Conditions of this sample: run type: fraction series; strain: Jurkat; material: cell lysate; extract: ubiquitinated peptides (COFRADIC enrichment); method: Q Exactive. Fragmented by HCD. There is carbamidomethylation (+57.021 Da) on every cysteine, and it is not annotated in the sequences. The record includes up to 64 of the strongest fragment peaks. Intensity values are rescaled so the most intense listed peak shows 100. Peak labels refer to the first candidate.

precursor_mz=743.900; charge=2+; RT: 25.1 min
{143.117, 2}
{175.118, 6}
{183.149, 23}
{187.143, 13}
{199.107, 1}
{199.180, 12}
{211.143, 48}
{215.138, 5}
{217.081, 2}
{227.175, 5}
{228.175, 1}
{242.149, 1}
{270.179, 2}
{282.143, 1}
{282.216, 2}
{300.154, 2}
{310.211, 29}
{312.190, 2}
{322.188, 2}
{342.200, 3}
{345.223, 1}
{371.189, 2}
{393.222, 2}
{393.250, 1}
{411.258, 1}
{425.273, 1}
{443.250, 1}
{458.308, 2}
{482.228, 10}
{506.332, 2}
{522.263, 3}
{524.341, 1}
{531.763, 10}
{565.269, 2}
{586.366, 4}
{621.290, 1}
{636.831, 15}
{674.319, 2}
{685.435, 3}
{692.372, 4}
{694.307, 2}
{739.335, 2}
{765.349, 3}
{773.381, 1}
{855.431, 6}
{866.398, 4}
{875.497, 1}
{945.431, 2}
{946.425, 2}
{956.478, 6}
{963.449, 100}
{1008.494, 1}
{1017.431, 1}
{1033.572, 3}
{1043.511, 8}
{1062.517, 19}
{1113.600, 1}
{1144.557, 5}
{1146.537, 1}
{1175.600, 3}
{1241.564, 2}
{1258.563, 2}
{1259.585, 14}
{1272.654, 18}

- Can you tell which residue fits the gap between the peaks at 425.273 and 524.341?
  A difference of 99.068 is observed; it matches valine (V), residue mass 99.068.

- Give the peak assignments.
  175.118 (y1), 565.269 (y4), 694.307 (y5), 765.349 (y6), 866.398 (y7), 963.449 (y8), 482.228 (y8(2+)), 1062.517 (y9), 531.763 (y9(2+)), 1175.600 (y10), 1272.654 (y11), 636.831 (y11(2+)), 215.138 (b2), 312.190 (b3), 425.273 (b4), 524.341 (b5), 945.431 (y8-18), 946.425 (y8-17), 506.332 (b5-18), 187.143 (a2), 183.149 (IP-28 internal), 199.107 (PT internal), 211.143 (IP internal), 310.211 (PIV internal), 411.258 (IVPT internal)

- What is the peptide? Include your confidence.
    TIPIVPTAEFQDR, high, 99%